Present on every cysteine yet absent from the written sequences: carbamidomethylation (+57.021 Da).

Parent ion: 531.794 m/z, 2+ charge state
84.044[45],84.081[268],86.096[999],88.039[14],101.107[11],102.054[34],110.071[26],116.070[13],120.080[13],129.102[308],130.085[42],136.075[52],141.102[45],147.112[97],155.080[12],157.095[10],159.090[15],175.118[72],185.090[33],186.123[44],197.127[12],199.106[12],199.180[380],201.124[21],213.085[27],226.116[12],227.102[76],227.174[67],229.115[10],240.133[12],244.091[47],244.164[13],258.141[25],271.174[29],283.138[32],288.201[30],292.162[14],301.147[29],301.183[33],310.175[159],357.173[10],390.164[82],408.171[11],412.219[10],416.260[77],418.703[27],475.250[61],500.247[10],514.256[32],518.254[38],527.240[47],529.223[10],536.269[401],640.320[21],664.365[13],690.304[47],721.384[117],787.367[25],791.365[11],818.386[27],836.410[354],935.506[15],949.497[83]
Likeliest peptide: IIDGKPEYK (0.99)
Chemical formula: C49H79N11O15 | Monoisotopic mass: 1061.5757 Da | Species: Mytilus edulis | Precursor neutral mass: 1061.573 Da | Order not fixed by the main ion series: P6-E7
Fragment ions:
y1	147.112
y2	310.175
y4	536.269
y5	664.365
y6	721.384
y7	836.410
y8	949.497
y8(2+)	475.250
b2	227.174
y1-18	129.102
y1-17	130.085
y2-18	292.162
y4-18	518.254
a2	199.180
internal GK	186.123
internal PE-28	199.106
internal ID-28	201.124
internal PE	227.102
internal ID	229.115
internal DGK	301.147
internal PEY	390.164
internal GKPE	412.219
imm E-18	84.044
imm K-17	84.081
imm L/I	86.096
imm D	88.039
imm K	101.107
imm E	102.054
imm Y	136.075

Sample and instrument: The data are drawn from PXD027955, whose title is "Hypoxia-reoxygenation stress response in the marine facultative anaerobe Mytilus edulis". The biological material was derived from Mytilus edulis. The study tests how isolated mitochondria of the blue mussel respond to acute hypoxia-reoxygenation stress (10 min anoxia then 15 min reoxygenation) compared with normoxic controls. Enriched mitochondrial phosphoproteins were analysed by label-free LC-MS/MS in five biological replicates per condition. Sample details: material: digestive gland mitochondria; extract: phosphoprotein enrichment; treatment: normoxic control. Proteolysis: trypsin. The data come from Q Exactive.